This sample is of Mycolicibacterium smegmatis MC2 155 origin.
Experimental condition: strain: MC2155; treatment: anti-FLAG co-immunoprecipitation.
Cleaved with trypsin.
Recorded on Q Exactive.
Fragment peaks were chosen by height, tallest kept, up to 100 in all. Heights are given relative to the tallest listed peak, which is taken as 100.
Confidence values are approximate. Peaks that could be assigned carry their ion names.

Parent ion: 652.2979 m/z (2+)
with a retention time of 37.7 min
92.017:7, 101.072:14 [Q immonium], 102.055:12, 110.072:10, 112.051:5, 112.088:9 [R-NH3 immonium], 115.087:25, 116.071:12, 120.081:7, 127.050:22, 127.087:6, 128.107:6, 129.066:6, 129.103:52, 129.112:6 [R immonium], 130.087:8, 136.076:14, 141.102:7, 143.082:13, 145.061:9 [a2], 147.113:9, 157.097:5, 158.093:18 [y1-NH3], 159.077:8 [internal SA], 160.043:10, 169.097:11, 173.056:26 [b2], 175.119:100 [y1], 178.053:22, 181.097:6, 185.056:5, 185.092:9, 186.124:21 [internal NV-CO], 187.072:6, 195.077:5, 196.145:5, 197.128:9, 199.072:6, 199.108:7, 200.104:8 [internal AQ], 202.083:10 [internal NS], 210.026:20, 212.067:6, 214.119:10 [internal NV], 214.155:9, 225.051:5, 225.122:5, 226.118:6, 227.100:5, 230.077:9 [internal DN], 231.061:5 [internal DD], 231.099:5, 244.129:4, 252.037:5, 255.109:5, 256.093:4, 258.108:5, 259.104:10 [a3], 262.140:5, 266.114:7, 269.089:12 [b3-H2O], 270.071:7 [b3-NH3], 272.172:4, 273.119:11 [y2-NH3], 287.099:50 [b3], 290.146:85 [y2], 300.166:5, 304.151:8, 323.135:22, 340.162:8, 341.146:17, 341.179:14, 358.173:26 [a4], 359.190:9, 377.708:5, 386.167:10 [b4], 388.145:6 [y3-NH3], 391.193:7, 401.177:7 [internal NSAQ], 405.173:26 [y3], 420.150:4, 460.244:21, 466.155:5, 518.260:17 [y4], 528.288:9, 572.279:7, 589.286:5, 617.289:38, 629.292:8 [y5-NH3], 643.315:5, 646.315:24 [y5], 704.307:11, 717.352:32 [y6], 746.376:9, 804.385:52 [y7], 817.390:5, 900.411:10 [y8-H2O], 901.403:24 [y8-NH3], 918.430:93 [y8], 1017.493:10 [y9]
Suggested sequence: GDNVNSAQIDDR (99%)
PTMs: none
Formula: C50H82N18O23
Calculated mass: 1302.5800 Da
Precursor error: +0.9 ppm
Taxon: Mycolicibacterium smegmatis
Observed mass: 1302.581 Da
Order taken from the database: G1-D2